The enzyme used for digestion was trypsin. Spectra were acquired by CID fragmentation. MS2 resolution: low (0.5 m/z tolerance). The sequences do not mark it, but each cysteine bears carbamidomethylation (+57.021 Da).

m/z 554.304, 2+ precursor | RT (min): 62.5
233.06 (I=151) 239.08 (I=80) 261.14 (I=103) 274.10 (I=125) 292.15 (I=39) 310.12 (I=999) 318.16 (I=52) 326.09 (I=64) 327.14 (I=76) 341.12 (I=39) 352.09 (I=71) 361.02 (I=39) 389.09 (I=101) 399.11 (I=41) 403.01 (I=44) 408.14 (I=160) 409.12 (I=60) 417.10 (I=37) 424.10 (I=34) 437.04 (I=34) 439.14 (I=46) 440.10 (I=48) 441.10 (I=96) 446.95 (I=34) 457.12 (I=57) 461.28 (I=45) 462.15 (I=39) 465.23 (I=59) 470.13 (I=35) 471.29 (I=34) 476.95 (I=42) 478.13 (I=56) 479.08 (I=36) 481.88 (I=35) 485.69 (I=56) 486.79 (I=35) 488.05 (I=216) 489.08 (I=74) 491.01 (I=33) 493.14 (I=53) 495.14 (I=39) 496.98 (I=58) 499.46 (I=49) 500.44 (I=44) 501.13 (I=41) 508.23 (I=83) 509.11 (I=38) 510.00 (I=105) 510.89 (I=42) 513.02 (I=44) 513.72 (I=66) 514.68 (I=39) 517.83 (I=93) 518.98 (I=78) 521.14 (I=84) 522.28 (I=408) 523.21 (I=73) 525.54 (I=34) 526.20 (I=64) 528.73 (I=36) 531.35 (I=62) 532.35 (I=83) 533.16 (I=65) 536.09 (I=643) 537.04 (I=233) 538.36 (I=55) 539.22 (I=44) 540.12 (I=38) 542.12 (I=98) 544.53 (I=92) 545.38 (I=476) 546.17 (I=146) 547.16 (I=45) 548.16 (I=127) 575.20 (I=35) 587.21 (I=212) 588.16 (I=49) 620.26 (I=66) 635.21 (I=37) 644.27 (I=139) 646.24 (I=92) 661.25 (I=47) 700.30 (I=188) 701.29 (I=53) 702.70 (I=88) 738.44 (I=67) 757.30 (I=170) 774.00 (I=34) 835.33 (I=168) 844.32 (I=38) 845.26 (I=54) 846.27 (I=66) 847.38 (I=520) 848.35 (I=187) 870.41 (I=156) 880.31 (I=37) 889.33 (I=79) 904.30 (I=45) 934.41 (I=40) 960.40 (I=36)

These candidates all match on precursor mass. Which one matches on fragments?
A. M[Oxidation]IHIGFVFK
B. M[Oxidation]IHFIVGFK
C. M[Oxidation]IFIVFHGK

C, namely M[Oxidation]IFIVFHGK. Matched b and y ions stand at 7 for A, 7 for B and 12 for C.

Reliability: firm, 99%
Fragment assignments:
847.38,y(7)
545.38,precursor-18^2
488.05,y(4)
587.21,y(5)
700.30,y(6)
848.35,y(7)+i
408.14,b(3)
233.06,a(2)
261.14,b(2)
521.14,b(4)
489.08,y(4)+i
620.26,b(5)
409.12,b(3)+i
701.29,y(6)+i
588.16,y(5)+i
904.30,b(7)
341.12,y(3)
960.40,y(8)